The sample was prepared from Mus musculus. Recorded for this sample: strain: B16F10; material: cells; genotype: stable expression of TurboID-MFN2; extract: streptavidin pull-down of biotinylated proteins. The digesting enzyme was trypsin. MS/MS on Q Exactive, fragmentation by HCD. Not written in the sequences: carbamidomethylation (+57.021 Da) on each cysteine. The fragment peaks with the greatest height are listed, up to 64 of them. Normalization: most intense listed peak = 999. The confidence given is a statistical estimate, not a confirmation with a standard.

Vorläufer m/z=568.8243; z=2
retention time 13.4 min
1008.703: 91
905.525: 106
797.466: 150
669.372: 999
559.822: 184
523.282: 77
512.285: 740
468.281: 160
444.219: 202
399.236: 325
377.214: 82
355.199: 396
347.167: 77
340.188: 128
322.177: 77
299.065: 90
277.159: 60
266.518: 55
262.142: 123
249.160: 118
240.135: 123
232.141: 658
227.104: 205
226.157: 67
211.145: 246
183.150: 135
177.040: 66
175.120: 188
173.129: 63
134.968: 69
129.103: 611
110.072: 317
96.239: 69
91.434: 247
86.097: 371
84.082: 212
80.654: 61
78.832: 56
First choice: LPEKPKPN[Deamidated]GR (99%)
PTMs: deamidation on N8
Chemical formula: C50H85N15O15
Precursor mass error: -0.8 ppm
Cleavages seen: 8 of 9
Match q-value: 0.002
Observed mass: 1135.634 Da
What each peak is: 175.120 (y1), 232.141 (y2), 347.167 (y3), 444.219 (y4), 669.372 (y6), 797.466 (y7), 399.236 (y7^2+), 512.285 (y9^2+), 211.145 (b2), 340.188 (b3), 468.281 (b4), 322.177 (b3-H2O), 183.150 (a2), 559.822 (precursor-H2O^2+), 226.157 (int(KP)), 227.104 (int(PE)), 355.199 (int(PEK)), 84.082 (K-NH3 immonium), 86.097 (L/I immonium)